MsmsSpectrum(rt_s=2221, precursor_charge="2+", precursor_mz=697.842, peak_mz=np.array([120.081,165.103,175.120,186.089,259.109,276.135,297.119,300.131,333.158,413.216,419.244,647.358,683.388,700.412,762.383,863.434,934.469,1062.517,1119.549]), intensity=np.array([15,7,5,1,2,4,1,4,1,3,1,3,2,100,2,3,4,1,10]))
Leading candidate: FQGQATDVELMR 70%; FQGQATDVEIMR 30%
Neutral mass: 1393.669 Da
Peak identities, assuming the first: immonium F (120.081), y1 (175.120), b2-NH3 (259.109), b2 (276.135), b3 (333.158), y3 (419.244), y5 (647.358), y6 (762.383), y7 (863.434), y8 (934.469), y9 (1062.517), y10 (1119.549)

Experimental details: Digestion of the proteins employed trypsin. Ions fragmented via HCD.